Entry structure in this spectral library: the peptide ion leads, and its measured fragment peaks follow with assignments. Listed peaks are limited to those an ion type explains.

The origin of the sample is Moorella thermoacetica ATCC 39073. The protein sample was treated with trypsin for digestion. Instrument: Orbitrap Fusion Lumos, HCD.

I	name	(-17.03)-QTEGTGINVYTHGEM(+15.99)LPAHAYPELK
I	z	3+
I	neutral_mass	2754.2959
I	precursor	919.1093
Ion m/z,I,ion
110.072,0.220,imm H
129.102,0.169,y1-H2O
130.086,0.169,y1-NH3
147.113,0.241,y1
159.077,0.104,internal-GT
185.093,0.121,a2
187.072,0.209,internal-EG
213.087,0.126,b2
227.103,0.198,internal-PE
260.197,0.474,y2
285.157,0.144,internal-GIN
324.119,0.177,b3-H2O
340.187,0.164,internal-PEL
342.130,0.134,b3
377.191,0.099,internal-PAHA
399.150,0.154,b4
482.189,0.533,b5-H2O
486.293,1.000,y4
500.199,0.366,b5
513.275,0.126,y9++
539.210,0.792,b6-H2O
540.253,0.125,internal-PAHAY
557.218,0.227,b6
649.358,0.322,y5
670.306,0.125,b7
720.395,0.257,y6
766.341,0.130,b8-H2O
772.898,0.102,y14-CH4SO++
804.896,0.281,y14++
855.421,0.230,y15++
857.458,0.184,y7
883.420,0.218,b9
904.958,0.096,y16-CH4SO++
936.953,0.243,y16++
986.476,0.132,y17++
1011.515,0.134,y18-CH4SO++
1025.543,0.587,y9
1043.505,0.267,y18++
1096.567,0.123,y20-CH4SO++
1128.566,0.161,y20++
1138.624,0.109,y10
1407.729,0.135,y13-CH4SO
1471.720,0.197,y13
ID confidence: secure, 99%

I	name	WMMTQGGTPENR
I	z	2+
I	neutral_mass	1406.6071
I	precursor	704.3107
Ion m/z,I,ion
159.092,0.320,imm W
175.119,0.144,y1
186.088,0.096,internal-QG
233.095,0.068,internal-MT
289.162,0.212,y2
290.132,0.621,a2
318.127,0.481,b2
420.699,0.106,y8-H2O++
449.167,0.082,b3
498.231,0.139,y4-NH3
515.258,0.411,y4
532.210,0.046,b4-H2O
536.744,0.044,y10-H2O++
616.307,0.064,y5
673.328,0.196,y6
730.349,1.000,y7
840.393,0.062,y8-H2O
841.380,0.165,y8-NH3
858.409,0.462,y8
941.446,0.077,y9-H2O
959.454,0.830,y9
1072.481,0.092,y10-H2O
1090.496,0.990,y10
1221.535,0.213,y11
ID confidence: secure, 99%

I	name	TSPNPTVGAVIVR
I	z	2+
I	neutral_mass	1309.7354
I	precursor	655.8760
Ion m/z,I,ion
161.092,0.024,a2
171.113,0.028,internal-AV
175.119,0.085,y1
184.108,0.094,internal-PN-CO
189.087,0.023,b2
199.108,0.044,internal-PT
212.103,0.435,internal-PN
387.272,0.023,y3
456.288,0.179,y9++
552.831,0.027,y11-H2O++
557.374,0.033,y5
561.836,0.083,y11++
614.399,0.339,y6
713.468,0.177,y7
814.513,0.108,y8
893.559,0.043,y9-H2O
894.543,0.024,y9-NH3
911.567,1.000,y9
1025.610,0.110,y10
1122.659,0.080,y11
ID confidence: secure, 99%